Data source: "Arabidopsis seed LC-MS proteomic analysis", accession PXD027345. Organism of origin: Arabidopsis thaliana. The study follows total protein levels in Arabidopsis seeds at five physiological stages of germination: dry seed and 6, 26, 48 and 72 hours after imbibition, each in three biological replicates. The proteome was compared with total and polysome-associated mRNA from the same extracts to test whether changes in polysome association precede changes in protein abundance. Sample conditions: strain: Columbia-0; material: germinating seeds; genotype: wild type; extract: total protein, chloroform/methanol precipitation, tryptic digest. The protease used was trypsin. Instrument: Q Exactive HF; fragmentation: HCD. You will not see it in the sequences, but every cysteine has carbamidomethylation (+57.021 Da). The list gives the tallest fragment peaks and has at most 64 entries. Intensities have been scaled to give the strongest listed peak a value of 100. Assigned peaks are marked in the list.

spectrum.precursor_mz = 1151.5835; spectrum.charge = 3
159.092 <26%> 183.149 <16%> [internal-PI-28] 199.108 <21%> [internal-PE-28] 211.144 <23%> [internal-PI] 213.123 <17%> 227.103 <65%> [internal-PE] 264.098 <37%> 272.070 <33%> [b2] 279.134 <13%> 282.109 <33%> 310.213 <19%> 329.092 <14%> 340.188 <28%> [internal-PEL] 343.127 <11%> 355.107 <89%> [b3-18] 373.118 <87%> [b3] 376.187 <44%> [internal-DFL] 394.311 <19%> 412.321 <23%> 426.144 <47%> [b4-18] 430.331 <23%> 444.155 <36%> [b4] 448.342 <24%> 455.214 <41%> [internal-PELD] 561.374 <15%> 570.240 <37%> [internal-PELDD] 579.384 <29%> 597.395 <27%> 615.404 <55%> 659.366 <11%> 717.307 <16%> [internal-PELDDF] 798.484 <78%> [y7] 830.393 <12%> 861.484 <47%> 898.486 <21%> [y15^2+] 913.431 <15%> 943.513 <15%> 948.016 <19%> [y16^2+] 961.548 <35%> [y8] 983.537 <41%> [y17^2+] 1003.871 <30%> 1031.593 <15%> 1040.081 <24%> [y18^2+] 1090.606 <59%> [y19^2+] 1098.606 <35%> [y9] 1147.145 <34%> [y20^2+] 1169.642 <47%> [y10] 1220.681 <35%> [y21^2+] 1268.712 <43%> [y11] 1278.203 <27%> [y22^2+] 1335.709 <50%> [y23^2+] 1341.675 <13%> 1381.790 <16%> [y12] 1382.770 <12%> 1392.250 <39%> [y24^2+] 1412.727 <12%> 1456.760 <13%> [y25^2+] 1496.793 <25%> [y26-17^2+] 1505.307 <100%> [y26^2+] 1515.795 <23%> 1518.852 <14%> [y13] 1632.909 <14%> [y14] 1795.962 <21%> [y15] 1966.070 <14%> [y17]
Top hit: [-17.0265]-QCTAPELDDFLTLAVYNHIVAHYPINVSRL - 0.99
Mods: cyclisation to pyroglutamate on the N-terminus
Precursor error: +1.5 ppm
Bond coverage: 22 of 29